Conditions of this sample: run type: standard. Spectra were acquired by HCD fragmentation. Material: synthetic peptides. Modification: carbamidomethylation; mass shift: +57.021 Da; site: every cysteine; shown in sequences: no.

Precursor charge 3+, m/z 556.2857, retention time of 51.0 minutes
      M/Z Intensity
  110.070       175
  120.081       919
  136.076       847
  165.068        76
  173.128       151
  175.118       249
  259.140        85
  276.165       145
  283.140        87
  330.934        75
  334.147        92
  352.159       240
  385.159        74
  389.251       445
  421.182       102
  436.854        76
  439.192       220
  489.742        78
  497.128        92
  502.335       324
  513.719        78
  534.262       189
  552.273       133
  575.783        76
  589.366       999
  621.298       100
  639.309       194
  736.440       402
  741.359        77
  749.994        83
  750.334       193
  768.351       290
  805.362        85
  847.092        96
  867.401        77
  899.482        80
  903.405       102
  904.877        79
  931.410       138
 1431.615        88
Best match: DVHSLSEYFSLLTR
Confidence in the match: 0.99
Next best: none
PTMs: none
Theoretical neutral mass: 1665.8362 Da
Error: -0.6 ppm
Explained intensity: 81%
Neutral mass: 1665.835 Da
Fragment matches:
175.118 → y1
276.165 → y2
389.251 → y3
502.335 → y4
589.366 → y5
736.440 → y6
899.482 → y7
352.159 → b3
439.192 → b4
552.273 → b5
639.309 → b6
768.351 → b7
931.410 → b8
259.140 → y2-NH3
334.147 → b3-H2O
421.182 → b4-H2O
534.262 → b5-H2O
621.298 → b6-H2O
750.334 → b7-H2O
110.070 → Imm-H
120.081 → Imm-F
136.076 → Imm-Y